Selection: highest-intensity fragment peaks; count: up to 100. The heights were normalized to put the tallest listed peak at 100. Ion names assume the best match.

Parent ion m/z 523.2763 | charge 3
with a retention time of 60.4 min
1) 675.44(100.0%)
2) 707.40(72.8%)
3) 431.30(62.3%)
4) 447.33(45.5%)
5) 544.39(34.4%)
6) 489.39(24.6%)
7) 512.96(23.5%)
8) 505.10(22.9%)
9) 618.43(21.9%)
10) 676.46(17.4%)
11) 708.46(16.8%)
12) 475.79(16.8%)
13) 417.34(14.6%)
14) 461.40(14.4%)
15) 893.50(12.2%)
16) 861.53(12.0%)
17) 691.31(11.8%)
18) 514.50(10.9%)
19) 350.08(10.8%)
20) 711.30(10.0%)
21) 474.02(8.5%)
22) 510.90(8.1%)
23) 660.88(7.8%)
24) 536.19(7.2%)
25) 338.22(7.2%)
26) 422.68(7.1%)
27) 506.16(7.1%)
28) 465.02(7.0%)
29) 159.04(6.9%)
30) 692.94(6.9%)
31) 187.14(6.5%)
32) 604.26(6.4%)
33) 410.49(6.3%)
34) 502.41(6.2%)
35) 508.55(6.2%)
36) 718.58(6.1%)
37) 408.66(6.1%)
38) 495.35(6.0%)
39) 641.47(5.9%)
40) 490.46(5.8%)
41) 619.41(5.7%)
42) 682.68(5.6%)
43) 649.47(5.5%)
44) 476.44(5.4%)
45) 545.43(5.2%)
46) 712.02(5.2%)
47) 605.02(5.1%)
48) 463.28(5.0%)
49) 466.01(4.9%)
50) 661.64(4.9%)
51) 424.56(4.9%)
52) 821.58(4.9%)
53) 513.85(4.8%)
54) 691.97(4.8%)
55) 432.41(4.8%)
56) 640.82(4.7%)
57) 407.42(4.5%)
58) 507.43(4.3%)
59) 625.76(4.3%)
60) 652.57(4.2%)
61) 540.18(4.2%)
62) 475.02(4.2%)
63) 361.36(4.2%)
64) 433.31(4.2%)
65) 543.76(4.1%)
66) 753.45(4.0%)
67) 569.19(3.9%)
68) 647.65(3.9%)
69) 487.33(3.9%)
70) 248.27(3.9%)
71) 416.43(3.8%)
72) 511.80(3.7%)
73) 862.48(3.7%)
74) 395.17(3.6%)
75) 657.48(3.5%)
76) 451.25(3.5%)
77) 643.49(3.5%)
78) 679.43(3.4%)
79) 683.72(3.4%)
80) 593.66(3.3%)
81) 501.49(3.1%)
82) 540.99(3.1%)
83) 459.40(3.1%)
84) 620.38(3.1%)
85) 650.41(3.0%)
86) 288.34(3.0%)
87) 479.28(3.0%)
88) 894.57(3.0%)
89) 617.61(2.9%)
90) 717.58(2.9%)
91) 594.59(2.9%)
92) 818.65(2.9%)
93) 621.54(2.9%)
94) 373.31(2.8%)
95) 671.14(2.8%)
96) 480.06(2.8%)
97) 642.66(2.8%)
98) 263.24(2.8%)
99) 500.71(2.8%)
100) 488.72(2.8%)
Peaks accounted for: 248.27: y2; 361.36: y3; 431.30: b4 or y8(2+); 447.33: b7(2+); 475.79: b8(2+); 489.39: y5; 490.46: y5 M+1; 512.96: y9(2+); 544.39: b5; 545.43: b5 M+1; 618.43: y6; 619.41: y6 M+1; 675.44: y7; 676.46: y7 M+1; 707.40: b6; 708.46: b6 M+1; 711.30: b13(2+); 861.53: y8; 862.48: y8 M+1; 893.50: b7; 894.57: b7 M+1
Plausible peptides:
1. VM[Oxidation]ALIYWGEGAITK | high, 99%
Modified residues: oxidation on M2
Formula: C73H114N16O20S
Calculated mass: 1566.8116 Da
Mass error: -2.9 ppm
Matched intensity: 54%
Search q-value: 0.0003
Neutral mass: 1566.807 Da
Order not fixed by the main ion series: V1-I5, G10-A11

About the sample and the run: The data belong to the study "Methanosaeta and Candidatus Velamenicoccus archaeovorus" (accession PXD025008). Experimental condition: run type: fraction series; organism: Methanosaeta and Candidatus Velamenicoccus archaeovorus (enrichment culture); material: cells; medium: methanogenic medium with limonene as carbon source; fraction: gel slice 10. Protease for the digest: trypsin. Measured on LTQ Orbitrap Velos (CID). Fragment m/z values are accurate only to about 0.5.